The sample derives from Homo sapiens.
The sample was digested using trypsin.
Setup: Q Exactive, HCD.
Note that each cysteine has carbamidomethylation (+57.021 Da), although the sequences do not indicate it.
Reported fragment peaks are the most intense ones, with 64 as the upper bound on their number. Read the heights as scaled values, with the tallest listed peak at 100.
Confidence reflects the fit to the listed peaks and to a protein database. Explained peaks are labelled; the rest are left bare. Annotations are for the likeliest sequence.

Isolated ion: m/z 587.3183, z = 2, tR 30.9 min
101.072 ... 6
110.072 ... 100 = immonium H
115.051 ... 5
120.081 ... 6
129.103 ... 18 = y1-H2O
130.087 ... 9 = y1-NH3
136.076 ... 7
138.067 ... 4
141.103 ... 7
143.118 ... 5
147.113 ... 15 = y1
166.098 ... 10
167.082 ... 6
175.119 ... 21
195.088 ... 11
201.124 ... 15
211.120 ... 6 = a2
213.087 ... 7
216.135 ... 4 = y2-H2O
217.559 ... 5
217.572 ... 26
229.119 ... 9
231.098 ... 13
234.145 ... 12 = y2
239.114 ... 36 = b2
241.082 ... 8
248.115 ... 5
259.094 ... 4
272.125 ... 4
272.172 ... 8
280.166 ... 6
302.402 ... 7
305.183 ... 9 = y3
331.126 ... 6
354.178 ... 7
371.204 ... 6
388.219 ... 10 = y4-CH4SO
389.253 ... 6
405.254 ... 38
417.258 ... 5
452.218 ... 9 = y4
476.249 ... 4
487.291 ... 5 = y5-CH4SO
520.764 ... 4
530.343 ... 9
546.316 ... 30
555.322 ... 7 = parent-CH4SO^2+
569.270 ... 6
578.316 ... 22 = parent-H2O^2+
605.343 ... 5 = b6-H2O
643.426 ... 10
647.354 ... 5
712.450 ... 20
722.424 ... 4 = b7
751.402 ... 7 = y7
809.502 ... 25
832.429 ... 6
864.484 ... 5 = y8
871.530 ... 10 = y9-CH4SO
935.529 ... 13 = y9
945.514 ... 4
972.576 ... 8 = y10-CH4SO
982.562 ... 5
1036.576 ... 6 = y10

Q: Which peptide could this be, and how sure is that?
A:
1. HTALTVVM(ox)ASK	99%

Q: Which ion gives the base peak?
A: The identity of the m/z 110.072 peak is immonium H: the immonium ion of histidine.

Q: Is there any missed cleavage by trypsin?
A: No site was missed.

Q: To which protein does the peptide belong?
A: Trifunctional purine biosynthetic protein adenosine-3 (GART, P22102), residues 332 to 342.

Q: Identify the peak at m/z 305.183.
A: The ion observed at m/z 305.183 is y3. It represents the last 3 residues (ASK), charge 1+.